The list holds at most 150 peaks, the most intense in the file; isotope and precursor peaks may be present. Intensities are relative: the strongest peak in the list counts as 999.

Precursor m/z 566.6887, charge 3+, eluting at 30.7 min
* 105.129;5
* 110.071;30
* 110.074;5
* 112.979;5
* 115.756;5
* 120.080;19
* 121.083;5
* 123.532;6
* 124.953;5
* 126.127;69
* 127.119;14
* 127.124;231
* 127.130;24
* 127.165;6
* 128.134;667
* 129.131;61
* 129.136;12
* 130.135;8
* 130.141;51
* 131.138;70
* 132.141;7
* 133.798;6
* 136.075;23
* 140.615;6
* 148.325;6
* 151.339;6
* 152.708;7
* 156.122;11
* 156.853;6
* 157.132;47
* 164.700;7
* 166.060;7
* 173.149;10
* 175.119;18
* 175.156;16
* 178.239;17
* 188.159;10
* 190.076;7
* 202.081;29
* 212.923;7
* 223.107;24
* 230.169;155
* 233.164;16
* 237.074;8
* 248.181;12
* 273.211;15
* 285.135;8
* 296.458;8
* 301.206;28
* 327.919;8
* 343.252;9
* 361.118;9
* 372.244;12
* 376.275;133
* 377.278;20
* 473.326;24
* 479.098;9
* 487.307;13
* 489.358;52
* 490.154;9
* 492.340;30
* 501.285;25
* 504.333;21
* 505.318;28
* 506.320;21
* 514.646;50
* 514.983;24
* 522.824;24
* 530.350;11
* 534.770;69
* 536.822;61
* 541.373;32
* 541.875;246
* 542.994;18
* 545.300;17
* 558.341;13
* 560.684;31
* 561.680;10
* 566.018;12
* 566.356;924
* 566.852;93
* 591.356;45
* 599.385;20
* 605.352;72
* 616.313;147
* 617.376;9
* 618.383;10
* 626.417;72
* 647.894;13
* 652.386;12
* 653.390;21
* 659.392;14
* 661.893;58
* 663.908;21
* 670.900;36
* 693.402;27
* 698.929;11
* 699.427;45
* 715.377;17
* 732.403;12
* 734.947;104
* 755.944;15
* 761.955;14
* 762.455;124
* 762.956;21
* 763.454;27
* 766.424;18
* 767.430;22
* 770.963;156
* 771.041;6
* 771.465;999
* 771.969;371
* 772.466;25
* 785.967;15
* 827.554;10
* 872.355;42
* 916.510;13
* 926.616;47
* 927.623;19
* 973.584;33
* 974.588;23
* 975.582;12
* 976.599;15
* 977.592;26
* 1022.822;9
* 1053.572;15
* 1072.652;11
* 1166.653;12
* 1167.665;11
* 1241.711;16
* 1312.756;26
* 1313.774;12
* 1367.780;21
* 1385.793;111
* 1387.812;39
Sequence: [TMT6plex]-AAEDVK[TMT6plex]HLK[TMT6plex] 99%
Modified residues: a TMT 6/10/11-plex tag on the N-terminus, a TMT 6/10/11-plex tag on K6 and a TMT 6/10/11-plex tag on K9; Theoretical neutral mass: 1697.0444 Da; Mass error: -0.1 ppm; Share of listed intensity explained: 36%; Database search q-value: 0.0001; From protein: Acyl-CoA-binding protein (REEP5, A0ABI7WN12); Precursor neutral mass: 1697.044 Da; Order taken from the database: none
Fragment matches: 376.275 (y1+); 489.358 (y2+); 626.417 (y3+); 492.340 (y4++); 541.875 (y5++); 599.385 (y6++); 663.908 (y7++); 699.427 (y8++); 301.206 (b1+); 372.244 (b2+); 501.285 (b3+); 616.313 (b4+); 715.377 (b5+); 536.822 (b6++); 605.352 (b7++); 661.893 (b8++); 273.211 (a1+); 560.684 (p-H2O+++); 110.071 (imm(H)); 230.169 (intact tag); 126.127 (reporter ion); 127.119 (reporter ion); 127.124 (reporter ion); 127.130 (reporter ion); 128.134 (reporter ion); 129.131 (reporter ion); 129.136 (reporter ion); 130.135 (reporter ion); 130.141 (reporter ion); 131.138 (reporter ion); 132.141 (reporter ion isotope); 377.278 (y1+ isotope)

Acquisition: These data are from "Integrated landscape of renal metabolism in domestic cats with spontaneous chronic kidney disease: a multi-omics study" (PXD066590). Species of origin: Felis catus. Sample conditions: material: kidney cortex. Proteins were cut into peptides with trypsin. The instrument in this experiment was Orbitrap Fusion Lumos.